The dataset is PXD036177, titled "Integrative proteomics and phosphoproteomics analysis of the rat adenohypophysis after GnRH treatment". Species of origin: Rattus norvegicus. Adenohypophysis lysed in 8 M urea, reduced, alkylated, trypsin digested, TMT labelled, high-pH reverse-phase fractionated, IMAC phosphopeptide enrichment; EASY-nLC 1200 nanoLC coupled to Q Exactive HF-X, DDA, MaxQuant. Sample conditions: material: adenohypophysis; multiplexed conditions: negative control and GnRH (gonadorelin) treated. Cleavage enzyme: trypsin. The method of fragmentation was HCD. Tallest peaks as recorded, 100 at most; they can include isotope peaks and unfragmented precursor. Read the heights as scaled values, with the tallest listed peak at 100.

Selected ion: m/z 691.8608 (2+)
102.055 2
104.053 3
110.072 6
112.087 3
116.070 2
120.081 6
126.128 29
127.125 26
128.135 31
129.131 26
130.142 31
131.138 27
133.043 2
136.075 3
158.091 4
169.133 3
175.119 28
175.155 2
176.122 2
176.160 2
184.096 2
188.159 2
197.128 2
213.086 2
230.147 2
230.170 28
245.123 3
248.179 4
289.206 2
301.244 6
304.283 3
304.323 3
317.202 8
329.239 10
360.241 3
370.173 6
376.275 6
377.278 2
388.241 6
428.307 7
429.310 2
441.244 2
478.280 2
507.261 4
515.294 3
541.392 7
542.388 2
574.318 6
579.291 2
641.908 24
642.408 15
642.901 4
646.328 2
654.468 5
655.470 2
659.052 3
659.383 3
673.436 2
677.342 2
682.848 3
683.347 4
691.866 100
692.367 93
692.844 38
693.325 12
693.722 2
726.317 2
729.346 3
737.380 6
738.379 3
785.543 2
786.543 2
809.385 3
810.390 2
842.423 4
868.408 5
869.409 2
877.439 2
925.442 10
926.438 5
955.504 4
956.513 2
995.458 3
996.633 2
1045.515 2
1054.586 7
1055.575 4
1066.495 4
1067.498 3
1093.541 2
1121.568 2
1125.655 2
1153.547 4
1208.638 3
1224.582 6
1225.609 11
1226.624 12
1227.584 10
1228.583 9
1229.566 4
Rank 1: (tmt)-SAWYMGPVSR (0.99)
Modifications: a TMT 6/10/11-plex tag on the N-terminus; Theoretical neutral mass: 1381.7015 Da; Matched intensity: 40%; Observed mass: 1381.707 Da; Order not fixed by the main ion series: P7-V8
Marked peaks:
104.053: immonium M
112.087: immonium R-17
126.128: tag reporter
127.125: tag reporter
128.135: tag reporter
129.131: tag reporter
130.142: tag reporter
131.138: tag reporter
136.075: immonium Y
158.091: y1-17
175.119: y1
176.122: y1 iso1
230.170: intact tag
245.123: y2-17
289.206: a1
317.202: b1
360.241: a2
388.241: b2
441.244: y4-17
515.294: y5
574.318: b3
646.328: y6
682.848: p-18^2
683.347: p-17^2
737.380: b4
738.379: b4 iso1
809.385: y7
810.390: y7 iso1
868.408: b5
869.409: b5 iso1
925.442: b6
926.438: b6 iso1
995.458: y8
1066.495: y9
1067.498: y9 iso1
1121.568: b8